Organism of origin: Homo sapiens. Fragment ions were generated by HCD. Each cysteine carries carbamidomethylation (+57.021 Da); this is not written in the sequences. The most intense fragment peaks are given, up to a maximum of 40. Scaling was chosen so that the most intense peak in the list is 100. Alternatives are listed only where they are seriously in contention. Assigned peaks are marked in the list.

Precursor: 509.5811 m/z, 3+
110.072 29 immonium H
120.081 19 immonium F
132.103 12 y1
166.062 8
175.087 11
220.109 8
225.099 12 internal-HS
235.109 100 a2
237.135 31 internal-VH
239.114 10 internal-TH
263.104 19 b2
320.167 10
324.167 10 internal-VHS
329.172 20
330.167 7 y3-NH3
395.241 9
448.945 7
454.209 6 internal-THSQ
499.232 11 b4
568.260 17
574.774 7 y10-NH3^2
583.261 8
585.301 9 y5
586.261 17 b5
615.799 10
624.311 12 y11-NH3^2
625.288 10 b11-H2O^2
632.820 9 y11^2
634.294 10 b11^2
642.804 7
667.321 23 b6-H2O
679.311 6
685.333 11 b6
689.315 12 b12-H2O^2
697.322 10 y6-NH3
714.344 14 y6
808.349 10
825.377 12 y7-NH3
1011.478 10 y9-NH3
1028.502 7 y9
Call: DFVHSVQETHSQL
Confidence in the match: 99%
Next best: none close
Chemical formula: C66H99N19O23 | Monoisotopic mass: 1525.7161 Da | Precursor mass error: +3.5 ppm | Share of listed intensity explained: 77% | Measured neutral mass: 1525.721 Da | Residues the ladder does not order: D1-F2, V3-H4, T9-S11